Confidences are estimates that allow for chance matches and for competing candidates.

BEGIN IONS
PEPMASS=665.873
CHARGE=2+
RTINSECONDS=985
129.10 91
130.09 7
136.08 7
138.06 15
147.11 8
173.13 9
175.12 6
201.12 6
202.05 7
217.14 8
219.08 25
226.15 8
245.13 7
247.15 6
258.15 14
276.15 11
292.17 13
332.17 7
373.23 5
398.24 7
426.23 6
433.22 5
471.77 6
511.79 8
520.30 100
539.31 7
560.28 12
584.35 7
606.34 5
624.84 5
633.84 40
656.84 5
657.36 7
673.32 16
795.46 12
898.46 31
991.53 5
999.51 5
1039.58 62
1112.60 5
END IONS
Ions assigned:
136.08: immonium Y
175.12: y1
217.14: internal-PF-CO
226.15: internal-KP
245.13: internal-PF
292.17: b2
373.23: internal-KPF
398.24: y6^2
426.23: y3
471.77: y7^2
511.79: y8-NH3^2
520.30: y8^2
539.31: y4
584.35: y9^2
657.36: precursor-NH3^2
795.46: y6
1039.58: y8
Sequences that fit:
1. YKPFKQLHNR | firm, 99%
Calculated monoisotopic mass: 1329.7306 Da
Bond coverage: 7 of 9
Protein: Poly [ADP-ribose] polymerase 1 (PARP1, P09874)
Protein positions: 848-857
Neutral mass: 1329.731 Da
Order taken from the database: K5-Q6, H8-N9

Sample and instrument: Organism of origin: Homo sapiens. Recorded for this sample: treatment: SP1 motif DNA; method: label-free; reduction/alkylation: TCEP and MMTS. For digestion, trypsin was used. The fragments were produced by HCD.